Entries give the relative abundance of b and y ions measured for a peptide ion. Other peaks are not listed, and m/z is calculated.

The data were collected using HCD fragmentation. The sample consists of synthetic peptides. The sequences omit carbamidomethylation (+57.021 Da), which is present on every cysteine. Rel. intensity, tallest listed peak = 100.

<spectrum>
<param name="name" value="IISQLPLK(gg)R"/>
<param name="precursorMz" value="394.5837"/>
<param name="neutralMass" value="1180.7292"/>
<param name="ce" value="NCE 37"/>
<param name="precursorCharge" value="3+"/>
<mz>627.394 175.119 227.175 530.341 740.478 417.257 314.200 442.266 955.568 868.536</mz>
<intensity>100 23 19 19 17 16 12 3 3 2</intensity>
<annotation>"y4" "y1" "b2" "y3" "y5" "y2" "y4^2+" "b4" "y7" "y6"</annotation>
</spectrum>

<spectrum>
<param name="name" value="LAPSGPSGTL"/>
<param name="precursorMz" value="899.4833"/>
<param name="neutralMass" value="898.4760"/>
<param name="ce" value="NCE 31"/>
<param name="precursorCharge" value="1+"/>
<mz>715.362 474.256 531.277 786.399 618.309 768.389</mz>
<intensity>100 25 23 6 5 4</intensity>
<annotation>"y8" "y5" "y6" "y9" "y7" "b9"</annotation>
</spectrum>

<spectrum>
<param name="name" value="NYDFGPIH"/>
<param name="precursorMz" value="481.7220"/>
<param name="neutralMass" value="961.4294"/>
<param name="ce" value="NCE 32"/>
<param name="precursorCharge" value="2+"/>
<mz>156.077 685.330 423.235 570.303 366.214 278.114 393.140 269.161 848.394</mz>
<intensity>100 51 48 46 29 18 9 6 4</intensity>
<annotation>"y1" "y6" "y4" "y5" "y3" "b2" "b3" "y2" "y7"</annotation>
</spectrum>

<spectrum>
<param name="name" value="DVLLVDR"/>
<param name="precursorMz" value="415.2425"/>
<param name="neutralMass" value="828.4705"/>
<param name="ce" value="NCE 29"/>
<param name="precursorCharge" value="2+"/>
<mz>615.382 502.298 389.214 215.103 175.119 328.187 290.146 441.271</mz>
<intensity>100 63 42 38 28 10 6 1</intensity>
<annotation>"y5" "y4" "y3" "b2" "y1" "b3" "y2" "b4"</annotation>
</spectrum>

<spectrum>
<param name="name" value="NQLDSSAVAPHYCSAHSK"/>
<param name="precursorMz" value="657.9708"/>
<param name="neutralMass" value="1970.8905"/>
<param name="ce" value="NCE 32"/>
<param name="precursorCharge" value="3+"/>
<mz>243.109 1086.479 543.743 808.860 865.402 1157.516 852.367 495.217 579.261 751.346 234.145 707.830 356.193 664.314 689.304 989.426 628.796 1256.584 371.204 529.273 147.113 471.220</mz>
<intensity>100 97 55 46 32 32 28 26 26 26 24 22 18 18 18 18 14 11 8 5 4 3</intensity>
<annotation>"b2" "y9" "y9^2+" "y15^2+" "y16^2+" "y10" "y7" "y8^2+" "y10^2+" "y14^2+" "y2" "y13^2+" "b3" "y12^2+" "y6" "y8" "y11^2+" "y11" "y3" "y5" "y1" "b4"</annotation>
</spectrum>

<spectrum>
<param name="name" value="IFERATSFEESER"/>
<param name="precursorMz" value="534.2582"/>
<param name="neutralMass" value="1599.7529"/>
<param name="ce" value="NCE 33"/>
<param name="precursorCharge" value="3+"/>
<mz>744.342 670.807 520.236 649.279 391.194 805.420 175.119 606.286 796.347 952.489 883.379 718.388 1055.464 261.160 304.162 984.427 1081.531</mz>
<intensity>100 56 33 29 19 16 14 9 8 8 6 4 4 3 3 3 2</intensity>
<annotation>"y12^2+" "y11^2+" "y4" "y5" "y3" "b7" "y1" "y10^2+" "y6" "b8" "y7" "b6" "y9" "b2" "y2" "y8" "b9"</annotation>
</spectrum>

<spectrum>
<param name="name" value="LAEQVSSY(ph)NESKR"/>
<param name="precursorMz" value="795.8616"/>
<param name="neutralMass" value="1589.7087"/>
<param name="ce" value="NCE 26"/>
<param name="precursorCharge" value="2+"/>
<mz>1050.425 703.801 1149.494 541.298 442.230 739.320 963.393 639.280 185.128 876.361 175.119 390.246 314.171 633.331 575.250 628.330 1277.552 1416.604 303.214 519.289 525.716 1201.477</mz>
<intensity>100 43 28 24 22 21 18 16 9 8 7 7 6 6 4 4 2 2 1 1 1 1</intensity>
<annotation>"y8" "y11^2+" "y9" "b5" "b4" "y12^2+" "y7" "y10^2+" "b2" "y6" "y1" "y3" "b3" "y5" "y9^2+" "b6" "y10" "b12" "y2" "y4" "y8^2+" "b10"</annotation>
</spectrum>

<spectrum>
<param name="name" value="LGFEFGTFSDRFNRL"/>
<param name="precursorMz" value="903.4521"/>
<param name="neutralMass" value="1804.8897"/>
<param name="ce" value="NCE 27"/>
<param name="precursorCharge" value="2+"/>
<mz>846.910 705.415 680.344 837.905 1101.489 447.224 318.181 549.314 594.292 818.399 1257.590 606.810 744.865 899.430</mz>
<intensity>100 20 18 13 7 4 3 3 2 2 2 1 1 1</intensity>
<annotation>"y14^2+" "y5" "y11^2+" "b14^2+" "b10" "b4" "b3" "y4" "b5" "y13^2+" "b11" "y10^2+" "y12^2+" "b8"</annotation>
</spectrum>

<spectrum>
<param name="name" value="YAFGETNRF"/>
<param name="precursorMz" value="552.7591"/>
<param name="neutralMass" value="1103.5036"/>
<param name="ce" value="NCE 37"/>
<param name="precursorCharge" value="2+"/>
<mz>723.342 870.410 941.448 235.108 537.278 666.321 436.230 166.086 322.187</mz>
<intensity>100 74 30 28 25 17 5 3 3</intensity>
<annotation>"y6" "y7" "y8" "b2" "y4" "y5" "y3" "y1" "y2"</annotation>
</spectrum>

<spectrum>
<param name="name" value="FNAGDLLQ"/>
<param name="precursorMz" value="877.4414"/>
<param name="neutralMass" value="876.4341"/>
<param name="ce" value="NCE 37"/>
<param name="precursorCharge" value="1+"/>
<mz>262.119 147.076 260.160 333.156 505.204 390.177 618.288</mz>
<intensity>100 41 27 27 20 6 5</intensity>
<annotation>"b2" "y1" "y2" "b3" "b5" "b4" "b6"</annotation>
</spectrum>

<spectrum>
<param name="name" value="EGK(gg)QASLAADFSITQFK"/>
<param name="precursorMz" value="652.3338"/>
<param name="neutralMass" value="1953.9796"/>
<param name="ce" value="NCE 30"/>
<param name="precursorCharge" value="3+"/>
<mz>723.404 523.287 985.499 870.472 1056.536 636.372 294.181 1127.573 422.240 828.421 715.337 147.113 628.305 899.458 450.233 1085.522 187.071 429.209 435.740 414.714 543.265 557.268 970.495 358.172 485.751 660.315 664.348</mz>
<intensity>100 73 55 53 47 41 28 22 18 18 15 12 12 12 11 10 9 8 7 6 6 6 5 3 2 2 1</intensity>
<annotation>"y6" "y4" "y8" "y7" "y9" "y5" "y2" "y10" "y3" "b7" "b6" "y1" "b5" "b8" "b8^2+" "b10" "b2" "b3" "y7^2+" "b7^2+" "b10^2+" "b4" "b9" "b6^2+" "b9^2+" "b12^2+" "y12^2+"</annotation>
</spectrum>

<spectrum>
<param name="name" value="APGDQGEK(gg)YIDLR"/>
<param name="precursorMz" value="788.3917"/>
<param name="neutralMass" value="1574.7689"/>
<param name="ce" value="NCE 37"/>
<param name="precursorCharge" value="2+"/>
<mz>288.203 1107.579 175.119 1407.686 921.515 679.377 1235.638 169.097 226.119 403.230 752.873 1050.558 1350.665 341.146 516.314</mz>
<intensity>100 29 25 17 14 13 9 8 8 8 8 8 7 6 6</intensity>
<annotation>"y2" "y8" "y1" "y11" "y6" "y5" "y9" "b2" "b3" "y3" "y12^2+" "y7" "y10" "b4" "y4"</annotation>
</spectrum>

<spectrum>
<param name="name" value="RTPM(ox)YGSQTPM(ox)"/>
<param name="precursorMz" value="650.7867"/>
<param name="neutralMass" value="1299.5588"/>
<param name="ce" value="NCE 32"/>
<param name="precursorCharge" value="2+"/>
<mz>263.106 1038.467 166.053 937.420 364.154 809.361 258.156 502.244 665.308 722.329 519.737 361.668</mz>
<intensity>100 30 11 8 7 4 3 3 3 3 2 1</intensity>
<annotation>"y2" "b9" "y1" "b8" "y3" "b7" "b2" "b4" "b5" "b6" "b9^2+" "b6^2+"</annotation>
</spectrum>

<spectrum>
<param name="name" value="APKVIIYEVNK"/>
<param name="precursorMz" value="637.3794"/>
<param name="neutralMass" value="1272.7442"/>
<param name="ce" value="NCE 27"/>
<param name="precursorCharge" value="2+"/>
<mz>878.498 553.334 601.861 396.261 977.567 765.414 297.192 652.330 509.345 261.156 1105.662 169.097 622.429 147.113 360.224 489.267 914.535 1013.603 785.492 1127.646 457.771 1202.714</mz>
<intensity>100 74 68 66 64 47 38 36 29 28 28 27 21 16 16 14 14 14 8 5 3 2</intensity>
<annotation>"y7" "y9^2+" "y10^2+" "b4" "y8" "y6" "b3" "y5" "b5" "y2" "y9" "b2" "b6" "y1" "y3" "y4" "b8" "b9" "b7" "b10" "b8^2+" "y10"</annotation>
</spectrum>